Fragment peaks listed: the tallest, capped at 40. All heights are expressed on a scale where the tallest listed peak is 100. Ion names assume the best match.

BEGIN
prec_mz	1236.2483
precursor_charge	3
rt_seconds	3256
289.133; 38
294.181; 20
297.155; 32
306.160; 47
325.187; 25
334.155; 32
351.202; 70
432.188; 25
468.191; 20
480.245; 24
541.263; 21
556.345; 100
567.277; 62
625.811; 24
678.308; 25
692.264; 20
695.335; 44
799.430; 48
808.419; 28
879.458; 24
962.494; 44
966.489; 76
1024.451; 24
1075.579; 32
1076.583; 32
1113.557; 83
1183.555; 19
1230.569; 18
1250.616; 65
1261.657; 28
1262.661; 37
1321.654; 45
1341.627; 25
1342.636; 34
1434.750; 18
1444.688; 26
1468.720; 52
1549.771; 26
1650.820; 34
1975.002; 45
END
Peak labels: 294.181 (y2) | 306.160 (a2) | 334.155 (b2) | 351.202 (y3) | 480.245 (y4) | 567.277 (y5) | 625.811 (y11++) | 678.308 (y6-NH3) | 692.264 (b5) | 695.335 (y6) | 808.419 (y7) | 879.458 (y8) | 966.489 (y9) | 1024.451 (b8) | 1113.557 (y10) | 1183.555 (y22++) | 1230.569 (precursor-NH3+++) | 1250.616 (y11) | 1321.654 (y12) | 1341.627 (b11) | 1342.636 (b11 iso1) | 1468.720 (y13) | 1549.771 (y14-H2O)
Candidate: WFNEDKGFGFITQENGGPDVFAHFSAIQSEGFK
How sure: 99%
Other candidates: none found
PTMs: none
Calculated mass: 3705.7165 Da
Precursor mass error: +1.8 ppm
Cleavages seen: 16 of 32
Organism: Aliivibrio salmonicida
Observed mass: 3705.723 Da

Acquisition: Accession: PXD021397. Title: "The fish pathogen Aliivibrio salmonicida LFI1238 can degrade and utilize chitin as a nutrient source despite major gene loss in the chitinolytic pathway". Sample source (organism): Aliivibrio salmonicida LFI1238. Sample conditions: strain: LFI1238; medium: minimal medium with 1% beta-chitin as sole carbon source; time: mid-exponential phase. Proteins were subjected to digestion with trypsin. Acquired on Q Exactive with HCD.